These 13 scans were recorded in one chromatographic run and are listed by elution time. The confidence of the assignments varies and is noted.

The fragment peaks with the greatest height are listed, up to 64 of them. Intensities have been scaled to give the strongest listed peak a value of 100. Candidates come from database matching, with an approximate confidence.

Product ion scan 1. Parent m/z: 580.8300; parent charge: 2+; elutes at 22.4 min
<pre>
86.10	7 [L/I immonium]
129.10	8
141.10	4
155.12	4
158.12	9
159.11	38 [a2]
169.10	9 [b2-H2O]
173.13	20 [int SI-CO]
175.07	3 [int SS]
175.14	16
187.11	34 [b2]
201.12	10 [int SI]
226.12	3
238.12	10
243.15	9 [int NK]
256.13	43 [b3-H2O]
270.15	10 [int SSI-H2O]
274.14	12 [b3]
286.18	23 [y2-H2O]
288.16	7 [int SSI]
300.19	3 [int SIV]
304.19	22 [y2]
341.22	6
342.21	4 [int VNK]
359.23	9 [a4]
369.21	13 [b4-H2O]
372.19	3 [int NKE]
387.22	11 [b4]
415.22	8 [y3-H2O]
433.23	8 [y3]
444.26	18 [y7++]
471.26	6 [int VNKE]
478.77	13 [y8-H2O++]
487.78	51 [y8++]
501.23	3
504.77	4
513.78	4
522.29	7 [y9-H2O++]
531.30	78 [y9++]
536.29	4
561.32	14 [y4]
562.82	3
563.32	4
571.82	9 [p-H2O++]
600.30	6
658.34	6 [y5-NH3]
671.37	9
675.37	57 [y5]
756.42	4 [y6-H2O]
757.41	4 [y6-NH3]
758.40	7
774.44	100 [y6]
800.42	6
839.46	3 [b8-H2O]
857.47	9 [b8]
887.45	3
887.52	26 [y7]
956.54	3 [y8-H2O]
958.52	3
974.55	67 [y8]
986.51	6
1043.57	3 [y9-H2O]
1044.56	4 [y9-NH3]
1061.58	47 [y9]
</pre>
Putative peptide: VSSIVNKEE[Methyl]K[Methyl] (very likely, 85%); else none of these (long shot, 15%)
Theoretical neutral mass: 1159.6449 Da | Error: +0.5 ppm | Order taken from the database: E9-K10

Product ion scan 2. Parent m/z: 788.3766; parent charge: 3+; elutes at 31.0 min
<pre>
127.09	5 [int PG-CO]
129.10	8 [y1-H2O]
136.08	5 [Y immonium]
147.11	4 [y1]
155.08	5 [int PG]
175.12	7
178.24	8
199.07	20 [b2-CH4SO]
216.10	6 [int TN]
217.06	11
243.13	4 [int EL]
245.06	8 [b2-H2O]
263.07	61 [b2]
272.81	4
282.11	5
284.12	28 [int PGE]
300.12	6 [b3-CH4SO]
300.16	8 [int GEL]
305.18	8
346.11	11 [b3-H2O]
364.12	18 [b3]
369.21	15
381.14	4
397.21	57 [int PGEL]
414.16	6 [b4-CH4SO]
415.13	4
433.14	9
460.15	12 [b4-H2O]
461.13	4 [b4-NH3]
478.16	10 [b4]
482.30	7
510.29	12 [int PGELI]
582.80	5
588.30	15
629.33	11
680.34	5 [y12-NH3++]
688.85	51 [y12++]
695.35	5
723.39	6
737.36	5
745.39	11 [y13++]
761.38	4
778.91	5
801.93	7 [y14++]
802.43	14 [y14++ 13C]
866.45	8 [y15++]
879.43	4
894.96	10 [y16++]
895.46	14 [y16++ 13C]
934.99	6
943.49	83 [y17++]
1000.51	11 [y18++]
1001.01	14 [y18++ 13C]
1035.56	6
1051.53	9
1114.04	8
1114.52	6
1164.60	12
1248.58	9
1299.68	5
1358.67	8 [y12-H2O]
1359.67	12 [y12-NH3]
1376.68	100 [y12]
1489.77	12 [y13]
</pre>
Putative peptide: M[Oxidation]DTNPGELIPEEYRKP[Oxidation]GEGAK (long shot, 35%); else none of these (likely, 65%)

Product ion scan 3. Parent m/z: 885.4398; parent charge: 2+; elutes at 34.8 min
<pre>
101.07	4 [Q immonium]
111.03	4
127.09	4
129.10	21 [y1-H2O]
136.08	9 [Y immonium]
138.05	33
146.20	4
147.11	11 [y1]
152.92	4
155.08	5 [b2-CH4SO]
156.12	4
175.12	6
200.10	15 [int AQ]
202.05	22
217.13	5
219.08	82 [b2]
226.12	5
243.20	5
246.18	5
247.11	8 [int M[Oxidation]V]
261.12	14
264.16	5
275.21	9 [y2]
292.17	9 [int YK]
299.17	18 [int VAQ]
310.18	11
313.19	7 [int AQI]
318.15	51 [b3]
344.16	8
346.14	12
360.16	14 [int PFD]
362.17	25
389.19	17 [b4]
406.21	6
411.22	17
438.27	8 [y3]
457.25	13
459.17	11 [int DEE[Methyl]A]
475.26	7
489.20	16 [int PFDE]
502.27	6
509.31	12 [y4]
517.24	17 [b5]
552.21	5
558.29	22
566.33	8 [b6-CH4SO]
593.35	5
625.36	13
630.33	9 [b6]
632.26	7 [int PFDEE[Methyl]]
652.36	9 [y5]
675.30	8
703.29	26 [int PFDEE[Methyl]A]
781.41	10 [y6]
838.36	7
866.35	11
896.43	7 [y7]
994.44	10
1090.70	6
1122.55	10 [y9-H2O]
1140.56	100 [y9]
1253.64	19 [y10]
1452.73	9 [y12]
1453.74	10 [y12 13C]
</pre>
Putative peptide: AM[Oxidation]VAQIPFDEE[Methyl]AYKK (likely, 80%); else AM[Oxidation]VAQIPFDE[Methyl]EAYKK (long shot, 5%)
The site of the modification is ambiguous.

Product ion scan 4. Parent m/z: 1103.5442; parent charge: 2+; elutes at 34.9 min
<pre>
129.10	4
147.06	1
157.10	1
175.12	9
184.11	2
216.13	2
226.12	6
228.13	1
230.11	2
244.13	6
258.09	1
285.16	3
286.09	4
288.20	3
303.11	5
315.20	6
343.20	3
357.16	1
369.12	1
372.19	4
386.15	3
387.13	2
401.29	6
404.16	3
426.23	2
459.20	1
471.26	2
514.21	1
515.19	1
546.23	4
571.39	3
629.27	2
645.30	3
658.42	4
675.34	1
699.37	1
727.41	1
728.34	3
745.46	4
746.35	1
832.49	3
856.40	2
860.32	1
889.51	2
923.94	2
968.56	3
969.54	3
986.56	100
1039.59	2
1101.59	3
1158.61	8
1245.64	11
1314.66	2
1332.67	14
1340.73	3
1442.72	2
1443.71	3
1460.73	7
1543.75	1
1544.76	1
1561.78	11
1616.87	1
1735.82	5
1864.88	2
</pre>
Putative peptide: unknown

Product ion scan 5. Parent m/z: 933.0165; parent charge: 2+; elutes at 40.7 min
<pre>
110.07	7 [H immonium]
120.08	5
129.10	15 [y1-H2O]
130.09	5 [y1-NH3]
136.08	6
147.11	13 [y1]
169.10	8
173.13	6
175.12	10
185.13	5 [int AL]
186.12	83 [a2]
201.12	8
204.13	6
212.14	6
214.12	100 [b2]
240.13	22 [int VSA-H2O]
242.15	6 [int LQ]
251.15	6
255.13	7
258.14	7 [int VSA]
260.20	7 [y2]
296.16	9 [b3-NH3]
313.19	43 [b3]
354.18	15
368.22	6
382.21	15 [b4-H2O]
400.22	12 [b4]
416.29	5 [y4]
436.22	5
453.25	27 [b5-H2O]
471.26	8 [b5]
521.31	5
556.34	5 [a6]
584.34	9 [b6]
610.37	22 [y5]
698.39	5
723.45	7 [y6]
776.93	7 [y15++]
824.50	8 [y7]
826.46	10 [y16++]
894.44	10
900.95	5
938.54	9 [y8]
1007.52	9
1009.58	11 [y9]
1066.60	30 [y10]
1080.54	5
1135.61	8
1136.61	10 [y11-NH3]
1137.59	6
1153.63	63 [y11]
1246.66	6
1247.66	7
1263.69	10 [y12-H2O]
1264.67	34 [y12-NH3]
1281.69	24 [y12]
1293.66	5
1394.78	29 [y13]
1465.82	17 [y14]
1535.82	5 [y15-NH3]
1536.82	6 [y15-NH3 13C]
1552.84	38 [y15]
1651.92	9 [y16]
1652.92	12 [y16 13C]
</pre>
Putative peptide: NVVSALQSGANTIH[Carbamidomethyl]GVLK (likely, 75%); else none of these (long shot, 25%)

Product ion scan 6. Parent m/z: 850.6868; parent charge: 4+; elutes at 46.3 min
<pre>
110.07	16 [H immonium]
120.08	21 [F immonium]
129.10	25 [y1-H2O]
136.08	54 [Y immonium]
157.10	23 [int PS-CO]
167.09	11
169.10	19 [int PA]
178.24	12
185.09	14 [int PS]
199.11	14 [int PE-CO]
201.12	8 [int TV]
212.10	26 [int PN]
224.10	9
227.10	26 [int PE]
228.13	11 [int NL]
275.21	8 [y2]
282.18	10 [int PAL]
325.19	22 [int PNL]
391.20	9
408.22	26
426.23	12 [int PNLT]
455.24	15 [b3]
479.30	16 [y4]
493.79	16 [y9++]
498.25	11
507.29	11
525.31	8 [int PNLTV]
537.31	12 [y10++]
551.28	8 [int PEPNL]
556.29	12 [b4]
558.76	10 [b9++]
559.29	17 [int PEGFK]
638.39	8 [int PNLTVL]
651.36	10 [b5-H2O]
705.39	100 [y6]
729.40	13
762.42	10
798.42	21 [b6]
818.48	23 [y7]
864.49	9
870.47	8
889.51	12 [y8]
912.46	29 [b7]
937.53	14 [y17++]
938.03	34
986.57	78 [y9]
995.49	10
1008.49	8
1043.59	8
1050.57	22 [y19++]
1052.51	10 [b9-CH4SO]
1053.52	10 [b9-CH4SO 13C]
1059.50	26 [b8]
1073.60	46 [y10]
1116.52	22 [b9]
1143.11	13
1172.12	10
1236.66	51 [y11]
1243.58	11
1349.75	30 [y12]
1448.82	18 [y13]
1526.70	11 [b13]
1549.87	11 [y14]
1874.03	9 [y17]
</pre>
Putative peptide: FLH[Carbamidomethyl]TLENM[Oxidation]GPSPEPNLTVLYSPALPEGFKK (likely, 65%); else [Carbamidomethyl]-FLHTLENM[Oxidation]GPSPEPNLTVLYSPALPEGFKK (long shot, 10%); else none of these (long shot, 25%)
The site of the modification is ambiguous.

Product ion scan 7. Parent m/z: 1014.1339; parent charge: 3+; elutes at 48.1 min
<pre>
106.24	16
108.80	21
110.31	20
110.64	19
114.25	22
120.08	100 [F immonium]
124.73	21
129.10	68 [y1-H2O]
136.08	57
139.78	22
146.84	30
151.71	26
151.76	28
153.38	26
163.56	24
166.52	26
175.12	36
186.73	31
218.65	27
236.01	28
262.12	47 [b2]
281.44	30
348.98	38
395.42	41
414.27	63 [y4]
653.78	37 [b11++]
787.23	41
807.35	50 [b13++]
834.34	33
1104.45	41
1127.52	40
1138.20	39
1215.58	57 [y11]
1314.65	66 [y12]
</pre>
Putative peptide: FNTN[Deamidated]GRPAWM[Oxidation]NFC[Carbamidomethyl]IVSLEENDNPAVK (toss-up, 45%); else FNTNGRPAWM[Oxidation]N[Deamidated]FC[Carbamidomethyl]IVSLEENDNPAVK (long shot, 10%); else none of these (toss-up, 45%)
The site of the modification is ambiguous.

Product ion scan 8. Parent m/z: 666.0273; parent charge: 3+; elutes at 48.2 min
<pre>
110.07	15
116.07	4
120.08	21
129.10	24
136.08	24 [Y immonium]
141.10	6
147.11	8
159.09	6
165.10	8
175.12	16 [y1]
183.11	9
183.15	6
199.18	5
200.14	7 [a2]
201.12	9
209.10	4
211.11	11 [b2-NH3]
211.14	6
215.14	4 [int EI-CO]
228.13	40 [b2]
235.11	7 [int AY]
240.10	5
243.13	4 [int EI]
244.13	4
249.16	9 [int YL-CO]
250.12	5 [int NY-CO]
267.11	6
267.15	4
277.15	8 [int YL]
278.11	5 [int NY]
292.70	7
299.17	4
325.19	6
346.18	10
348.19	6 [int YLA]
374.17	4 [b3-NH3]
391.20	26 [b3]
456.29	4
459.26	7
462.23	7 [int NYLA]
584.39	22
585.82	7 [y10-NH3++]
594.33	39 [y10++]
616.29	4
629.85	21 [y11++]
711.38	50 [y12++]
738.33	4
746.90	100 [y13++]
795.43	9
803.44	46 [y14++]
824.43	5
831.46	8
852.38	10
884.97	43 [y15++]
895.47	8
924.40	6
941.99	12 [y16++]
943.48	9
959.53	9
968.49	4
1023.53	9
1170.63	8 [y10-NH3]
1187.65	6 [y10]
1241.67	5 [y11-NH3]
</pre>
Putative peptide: INYLAYAPEIAAVM[Dioxidation]LRR (likely, 80%); else none of these (long shot, 20%)

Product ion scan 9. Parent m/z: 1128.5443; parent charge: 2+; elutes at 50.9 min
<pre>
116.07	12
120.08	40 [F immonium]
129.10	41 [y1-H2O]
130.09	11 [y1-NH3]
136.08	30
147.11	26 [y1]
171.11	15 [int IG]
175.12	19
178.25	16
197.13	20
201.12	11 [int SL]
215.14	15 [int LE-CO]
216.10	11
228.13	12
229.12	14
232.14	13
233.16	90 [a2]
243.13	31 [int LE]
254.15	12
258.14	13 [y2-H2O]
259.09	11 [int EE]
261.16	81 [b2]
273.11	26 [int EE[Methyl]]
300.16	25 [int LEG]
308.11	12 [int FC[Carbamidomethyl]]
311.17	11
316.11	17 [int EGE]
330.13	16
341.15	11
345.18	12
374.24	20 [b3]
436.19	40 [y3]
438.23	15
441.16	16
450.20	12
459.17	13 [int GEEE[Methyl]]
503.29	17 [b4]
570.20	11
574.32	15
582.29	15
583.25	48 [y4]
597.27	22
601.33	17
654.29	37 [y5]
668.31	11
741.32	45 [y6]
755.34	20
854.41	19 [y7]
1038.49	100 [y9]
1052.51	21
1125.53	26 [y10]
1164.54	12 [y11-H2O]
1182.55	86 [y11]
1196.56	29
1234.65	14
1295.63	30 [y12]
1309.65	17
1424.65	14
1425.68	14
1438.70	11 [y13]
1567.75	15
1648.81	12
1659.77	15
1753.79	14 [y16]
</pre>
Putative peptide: FILEGEEE[Methyl]IGSPSLSAFC[Carbamidomethyl]EK (toss-up, 60%); else FILEGEE[Methyl]EIGSPSLSAFC[Carbamidomethyl]EK (long shot, 25%); else none of these (long shot, 15%)
The site of the modification is ambiguous.

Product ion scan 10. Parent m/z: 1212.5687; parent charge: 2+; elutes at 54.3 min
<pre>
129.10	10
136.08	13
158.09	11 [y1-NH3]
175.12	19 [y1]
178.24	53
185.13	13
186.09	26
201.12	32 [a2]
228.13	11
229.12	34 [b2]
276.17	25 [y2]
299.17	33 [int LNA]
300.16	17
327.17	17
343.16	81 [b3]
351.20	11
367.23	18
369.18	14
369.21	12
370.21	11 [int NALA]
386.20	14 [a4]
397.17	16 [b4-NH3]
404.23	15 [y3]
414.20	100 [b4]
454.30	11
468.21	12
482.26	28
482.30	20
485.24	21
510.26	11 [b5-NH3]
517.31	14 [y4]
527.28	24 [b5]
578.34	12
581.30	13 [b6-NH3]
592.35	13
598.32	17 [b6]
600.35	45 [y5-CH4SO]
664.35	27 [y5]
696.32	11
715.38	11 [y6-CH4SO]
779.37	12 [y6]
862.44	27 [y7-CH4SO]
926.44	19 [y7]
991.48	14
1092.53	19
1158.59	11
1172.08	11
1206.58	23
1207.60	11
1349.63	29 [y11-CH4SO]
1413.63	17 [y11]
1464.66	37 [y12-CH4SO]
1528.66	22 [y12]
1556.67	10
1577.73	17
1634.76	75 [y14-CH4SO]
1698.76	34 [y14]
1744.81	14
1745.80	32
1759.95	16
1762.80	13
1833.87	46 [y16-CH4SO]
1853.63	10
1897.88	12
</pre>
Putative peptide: DLNALAQGLDENTE[Methyl]FDM[Oxidation]LQTR (toss-up, 45%); else DLNALAQGLDE[Methyl]NTEFDM[Oxidation]LQTR (toss-up, 45%); else none of these (long shot, 10%)
The site of the modification is ambiguous.

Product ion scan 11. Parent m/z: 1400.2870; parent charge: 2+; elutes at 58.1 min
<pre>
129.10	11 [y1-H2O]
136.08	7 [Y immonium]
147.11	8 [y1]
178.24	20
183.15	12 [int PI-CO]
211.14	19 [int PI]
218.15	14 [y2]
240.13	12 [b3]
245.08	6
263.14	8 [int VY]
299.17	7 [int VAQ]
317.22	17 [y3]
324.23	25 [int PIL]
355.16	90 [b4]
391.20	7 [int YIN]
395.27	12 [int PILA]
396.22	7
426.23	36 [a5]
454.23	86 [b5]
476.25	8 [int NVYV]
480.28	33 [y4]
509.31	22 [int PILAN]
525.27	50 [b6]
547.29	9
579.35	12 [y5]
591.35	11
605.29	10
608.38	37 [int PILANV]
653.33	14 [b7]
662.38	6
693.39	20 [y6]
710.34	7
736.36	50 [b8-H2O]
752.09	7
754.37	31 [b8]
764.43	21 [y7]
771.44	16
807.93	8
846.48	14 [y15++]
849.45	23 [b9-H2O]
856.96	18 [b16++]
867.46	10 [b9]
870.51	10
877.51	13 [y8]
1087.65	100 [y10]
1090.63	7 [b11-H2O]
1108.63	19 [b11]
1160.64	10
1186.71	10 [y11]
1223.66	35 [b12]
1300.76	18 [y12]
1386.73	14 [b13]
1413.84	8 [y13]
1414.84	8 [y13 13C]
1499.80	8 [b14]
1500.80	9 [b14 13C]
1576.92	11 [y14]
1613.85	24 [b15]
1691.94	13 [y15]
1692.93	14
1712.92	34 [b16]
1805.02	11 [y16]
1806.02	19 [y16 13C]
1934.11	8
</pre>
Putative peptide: [Delta:H(2)C(2)]-GGVDVAQTLKLDYINVPILANVYVAK (very likely, 90%)
Theoretical neutral mass: 2798.5582 Da | Error: +0.4 ppm | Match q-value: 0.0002 | Order taken from the database: G1-V3, P17-I18

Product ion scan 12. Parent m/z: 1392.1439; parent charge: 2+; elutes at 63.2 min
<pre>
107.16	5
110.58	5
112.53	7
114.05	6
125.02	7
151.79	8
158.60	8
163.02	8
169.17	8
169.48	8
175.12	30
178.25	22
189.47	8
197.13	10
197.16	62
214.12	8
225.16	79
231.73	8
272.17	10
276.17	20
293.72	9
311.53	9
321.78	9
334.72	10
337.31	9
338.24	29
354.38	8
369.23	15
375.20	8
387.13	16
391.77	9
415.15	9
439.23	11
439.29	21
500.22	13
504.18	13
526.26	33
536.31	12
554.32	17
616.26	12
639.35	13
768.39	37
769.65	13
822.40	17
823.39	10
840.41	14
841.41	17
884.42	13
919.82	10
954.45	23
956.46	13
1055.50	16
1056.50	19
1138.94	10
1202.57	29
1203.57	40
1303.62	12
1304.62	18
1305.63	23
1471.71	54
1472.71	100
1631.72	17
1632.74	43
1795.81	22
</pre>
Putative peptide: none found

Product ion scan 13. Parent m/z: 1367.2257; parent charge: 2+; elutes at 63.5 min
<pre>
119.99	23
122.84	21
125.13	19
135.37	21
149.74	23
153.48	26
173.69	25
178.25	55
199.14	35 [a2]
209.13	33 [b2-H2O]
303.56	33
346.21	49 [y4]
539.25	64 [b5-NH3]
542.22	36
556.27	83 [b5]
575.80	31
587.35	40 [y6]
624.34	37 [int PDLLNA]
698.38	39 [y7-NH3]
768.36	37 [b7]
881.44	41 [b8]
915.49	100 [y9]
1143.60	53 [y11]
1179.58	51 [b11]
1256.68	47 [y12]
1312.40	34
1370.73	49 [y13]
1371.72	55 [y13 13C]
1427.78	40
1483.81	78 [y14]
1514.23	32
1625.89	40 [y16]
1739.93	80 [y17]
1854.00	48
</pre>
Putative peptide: [Acetyl]-ALTNNPDLLNAALNIDIAEQQLGAAK (toss-up, 60%); else none of these (toss-up, 40%)

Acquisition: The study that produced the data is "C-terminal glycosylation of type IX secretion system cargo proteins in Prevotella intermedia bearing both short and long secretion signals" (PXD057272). The sample was taken from Prevotella intermedia ATCC 25611 = DSM 20706. The sample: strain: ATCC 25611; medium: brain-heart infusion and tryptic soy broth with hemin, vitamin K and cysteine; time: 24 h growth. The protease used was trypsin. Spectra were acquired on Orbitrap Fusion Lumos.